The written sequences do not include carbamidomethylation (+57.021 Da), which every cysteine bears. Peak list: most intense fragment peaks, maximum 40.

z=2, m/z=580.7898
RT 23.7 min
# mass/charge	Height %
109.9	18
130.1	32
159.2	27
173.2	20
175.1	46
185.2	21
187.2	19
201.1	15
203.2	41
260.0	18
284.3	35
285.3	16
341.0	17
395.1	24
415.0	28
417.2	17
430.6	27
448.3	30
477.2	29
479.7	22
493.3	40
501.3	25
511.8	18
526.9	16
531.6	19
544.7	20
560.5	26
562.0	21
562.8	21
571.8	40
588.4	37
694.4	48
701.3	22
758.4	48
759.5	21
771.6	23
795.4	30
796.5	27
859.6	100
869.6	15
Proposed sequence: TTVTGIEM[Oxidation]HR, probability 0.99
Modified residues: oxidation on M8
Formula: C47H81N15O17S
Calculated mass: 1159.5656 Da
Intensity explained: 40%
Protein: Elongation factor Tu (tufA, Q9R342)
Protein positions: 265-274
Neutral mass: 1159.565 Da
Fragment assignments:
| m/z | ion |
|---|---|
| 109.9 | Imm-H |
| 175.1 | y1 or a2 |
| 185.2 | b2-H2O |
| 203.2 | b2 |
| 284.3 | b3-H2O |
| 479.7 | y8^2 |
| 571.8 | precursor-H2O^2 |
| 588.4 | y4 |
| 701.3 | y5 |
| 758.4 | y6 |
| 759.5 | y6 isotope |
| 859.6 | y7 |

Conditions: Taxonomy: Deinococcus radiodurans R1 = ATCC 13939 = DSM 20539. The sample: strain: R1 (ATCC 13939); material: whole-cell lysate; genotype: wild type; treatment: 8-oxoG-modified RNA bait; medium: TGY; time: harvested at OD600 0.8; extract: RNA affinity pull-down eluate. The digesting enzyme was trypsin. How were the ions fragmented? By HCD. Fragment tolerance: 0.5 m/z.